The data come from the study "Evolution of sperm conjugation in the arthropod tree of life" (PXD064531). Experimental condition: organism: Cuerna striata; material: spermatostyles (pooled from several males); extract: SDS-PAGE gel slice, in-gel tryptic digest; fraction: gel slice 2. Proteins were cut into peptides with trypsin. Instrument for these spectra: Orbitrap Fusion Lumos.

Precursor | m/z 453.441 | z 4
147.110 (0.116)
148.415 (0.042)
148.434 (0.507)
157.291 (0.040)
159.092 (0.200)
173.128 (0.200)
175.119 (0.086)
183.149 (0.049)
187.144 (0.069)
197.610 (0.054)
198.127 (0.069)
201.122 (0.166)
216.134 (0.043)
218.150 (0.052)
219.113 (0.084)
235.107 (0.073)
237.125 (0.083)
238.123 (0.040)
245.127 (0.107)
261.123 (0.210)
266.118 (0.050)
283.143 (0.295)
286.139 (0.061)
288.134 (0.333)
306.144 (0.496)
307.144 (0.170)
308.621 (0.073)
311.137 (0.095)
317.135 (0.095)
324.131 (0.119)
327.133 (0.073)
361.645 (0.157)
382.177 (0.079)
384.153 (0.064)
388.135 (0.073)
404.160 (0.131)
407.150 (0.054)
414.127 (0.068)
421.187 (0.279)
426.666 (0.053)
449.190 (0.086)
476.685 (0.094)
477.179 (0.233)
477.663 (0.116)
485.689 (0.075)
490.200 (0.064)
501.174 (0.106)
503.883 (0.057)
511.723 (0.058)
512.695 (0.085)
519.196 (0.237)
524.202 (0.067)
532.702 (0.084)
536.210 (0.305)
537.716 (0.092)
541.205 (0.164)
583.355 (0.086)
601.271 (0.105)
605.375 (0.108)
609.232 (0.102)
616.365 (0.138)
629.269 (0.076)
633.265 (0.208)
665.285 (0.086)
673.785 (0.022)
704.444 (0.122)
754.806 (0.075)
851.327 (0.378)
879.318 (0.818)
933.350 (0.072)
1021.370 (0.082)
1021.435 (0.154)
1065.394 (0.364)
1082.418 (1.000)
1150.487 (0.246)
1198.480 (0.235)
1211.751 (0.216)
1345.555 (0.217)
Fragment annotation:
ion	m/z
y(1)	147.110
imm. W	159.092
y(2)	307.144
y(5)-NH3^2+	308.621
y(5)^2+	317.135
y(3)-NH3	404.160
y(3)	421.187
y(4)	536.210
y(8)-H2O^2+	541.205
y(5)	633.265
y(11)^2+	754.806
a(7)	851.327
b(7)	879.318
b(8)	1065.394
y(9)	1198.480
y(10)	1345.555
Top candidate: NSTYFVEWIPDNC(+57.02)K plus a calcium ion in place of two protons (+37.947 Da), site not determined (probable)